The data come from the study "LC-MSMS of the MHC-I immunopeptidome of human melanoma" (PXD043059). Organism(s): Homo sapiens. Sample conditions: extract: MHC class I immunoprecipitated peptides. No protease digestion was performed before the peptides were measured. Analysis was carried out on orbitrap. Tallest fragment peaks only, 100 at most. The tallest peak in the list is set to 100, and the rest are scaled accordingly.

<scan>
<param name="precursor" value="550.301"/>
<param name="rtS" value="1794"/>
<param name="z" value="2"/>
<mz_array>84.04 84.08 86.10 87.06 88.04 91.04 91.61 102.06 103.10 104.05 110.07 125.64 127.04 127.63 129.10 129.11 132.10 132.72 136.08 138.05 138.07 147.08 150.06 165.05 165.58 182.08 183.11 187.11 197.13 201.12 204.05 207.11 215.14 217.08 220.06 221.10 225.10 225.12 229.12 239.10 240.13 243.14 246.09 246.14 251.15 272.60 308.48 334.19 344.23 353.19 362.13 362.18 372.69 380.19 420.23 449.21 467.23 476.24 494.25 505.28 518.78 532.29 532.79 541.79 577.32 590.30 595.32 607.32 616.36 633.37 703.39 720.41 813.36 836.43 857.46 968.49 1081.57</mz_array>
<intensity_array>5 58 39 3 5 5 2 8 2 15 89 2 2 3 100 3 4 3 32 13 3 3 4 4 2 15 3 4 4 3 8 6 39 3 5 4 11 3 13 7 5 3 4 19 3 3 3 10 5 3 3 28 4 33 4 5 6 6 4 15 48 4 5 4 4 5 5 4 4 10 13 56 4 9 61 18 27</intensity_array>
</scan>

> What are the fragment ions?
{"immonium H": 110.07, "y(7)": 857.46, "immonium K-NH3": 84.08, "y(6)": 720.41, "immonium L/I": 86.10, "a(2)": 215.14, "b(3)": 380.19, "b(3)-H2O": 362.18, "y(2)": 246.14, "b(8)": 968.49, "y(4)": 505.28, "immonium M": 104.05, "y(6)-NH3": 703.39, "y(2)-NH3": 229.12, "internal HS": 225.10, "y(5)": 633.37, "b(7)-H2O": 836.43, "a(1)": 102.06, "b(8)-NH3^2": 476.24, "b(4)": 467.23, "b(5)": 595.32, "b(4)-H2O": 449.21, "internal SKK": 344.23, "immonium E-H2O": 84.04, "p-NH3^2": 541.79, "internal MN": 246.09, "y(1)": 132.10, "b(5)-H2O": 577.32, "y(5)-NH3": 616.36, "y(7)-H2O^2": 420.23, "immonium N": 87.06, "internal LH": 251.15, "b(2)-H2O": 225.12, "b(2)": 243.14, "internal HSK": 353.19}

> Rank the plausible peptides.
ELHSKKMNL, almost certain, 99%

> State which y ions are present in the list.
y1, y2, y4, y5, y6 and y7.

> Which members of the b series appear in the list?
b2, b3, b4, b5 and b8.